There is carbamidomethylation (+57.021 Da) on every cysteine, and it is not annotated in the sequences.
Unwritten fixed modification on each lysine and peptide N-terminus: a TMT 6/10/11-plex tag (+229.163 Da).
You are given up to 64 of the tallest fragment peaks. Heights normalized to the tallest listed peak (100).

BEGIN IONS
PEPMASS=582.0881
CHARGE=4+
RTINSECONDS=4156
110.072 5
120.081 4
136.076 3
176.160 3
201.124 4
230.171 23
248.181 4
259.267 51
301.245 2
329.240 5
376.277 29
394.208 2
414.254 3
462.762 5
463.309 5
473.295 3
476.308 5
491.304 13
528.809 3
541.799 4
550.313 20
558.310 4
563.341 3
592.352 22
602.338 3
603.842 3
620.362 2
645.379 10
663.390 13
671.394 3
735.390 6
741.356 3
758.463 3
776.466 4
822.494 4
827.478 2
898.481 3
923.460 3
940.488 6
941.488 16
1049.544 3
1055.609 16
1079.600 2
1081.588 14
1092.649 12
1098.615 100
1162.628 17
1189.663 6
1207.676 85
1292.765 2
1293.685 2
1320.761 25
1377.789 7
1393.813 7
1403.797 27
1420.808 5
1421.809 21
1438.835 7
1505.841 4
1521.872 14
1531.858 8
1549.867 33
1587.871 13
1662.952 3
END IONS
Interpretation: VFSGDKDLTQLATDK
Confidence in the match: 99%
Elemental formula: C95[13C]12H176N21[15N]3O32
Calculated monoisotopic mass: 2324.3196 Da
Mass error: +1.6 ppm
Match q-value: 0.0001
Source protein: DNA polymerase I (polA, O34996)
Organism: Bacillus subtilis
Precursor neutral mass: 2324.323 Da
Assignments: 120.081 (imm. F) | 230.171 (cleaved tag) | 301.245 (a1) | 329.240 (b1) | 376.277 (y1) | 473.295 (y2-H2O) | 476.308 (b2) | 491.304 (y2) | 563.341 (b3) | 592.352 (y3) | 620.362 (b4) | 645.379 (y4-H2O) | 663.390 (y4) | 735.390 (b5) | 758.463 (y5-H2O) | 1092.649 (b6) | 1189.663 (b7-H2O) | 1207.676 (b7) | 1292.765 (a8) | 1320.761 (b8) | 1393.813 (a9) | 1403.797 (b9-H2O) | 1421.809 (b9) | 1521.872 (a10) | 1531.858 (b10-H2O) | 1549.867 (b10) | 1662.952 (b11)

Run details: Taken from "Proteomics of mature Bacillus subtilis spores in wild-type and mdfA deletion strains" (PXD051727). Organism(s): Bacillus subtilis PY79. Digestion protease: trypsin. MS instrument: Orbitrap Fusion.